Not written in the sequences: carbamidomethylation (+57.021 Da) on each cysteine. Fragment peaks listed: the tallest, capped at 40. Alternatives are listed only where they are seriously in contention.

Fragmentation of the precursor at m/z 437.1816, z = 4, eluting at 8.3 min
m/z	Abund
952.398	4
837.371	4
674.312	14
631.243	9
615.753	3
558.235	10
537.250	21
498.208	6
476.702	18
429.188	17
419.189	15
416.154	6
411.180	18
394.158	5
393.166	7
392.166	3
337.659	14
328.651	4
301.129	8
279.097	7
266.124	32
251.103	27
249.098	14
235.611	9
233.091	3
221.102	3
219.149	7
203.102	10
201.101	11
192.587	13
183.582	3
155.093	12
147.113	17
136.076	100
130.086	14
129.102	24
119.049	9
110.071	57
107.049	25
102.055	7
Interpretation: HQYSDYDYHSSSEK [99%]
Modified residues: none; Theoretical neutral mass: 1744.6965 Da; Protein match: Tight junction protein 2 (TJP2, Q9UDY2); Protein positions: 421-434; Taxon: Homo sapiens; Observed mass: 1744.697 Da; Residues whose order the peaks leave open: H1-Q2, S10-E13
Fragment assignments: 136.08 = immonium Y; 110.07 = immonium H; 266.12 = b2; 251.10 = int YS; 129.10 = y1-18; 537.25 = y5; 411.18 = b3-18; 476.70 = y8^2; 147.11 = y1; 429.19 = b3; 419.19 = y7^2; 337.66 = y6^2; 249.10 = b2-17; 130.09 = y1-17; 674.31 = y6; 558.24 = y9^2; 631.24 = b5; 301.13 = int YH; 102.06 = immonium E; 279.10 = int DY; 498.21 = b4-18; 416.15 = int DYH; 952.40 = y8; 328.65 = y6-18^2; 837.37 = y7; 233.09 = int YS-18; 615.75 = y10^2

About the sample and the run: The sample material stems from Homo sapiens. Sample details: method: Q Exactive, LC-MS/MS. The digest was prepared with trypsin. The data were collected using HCD fragmentation.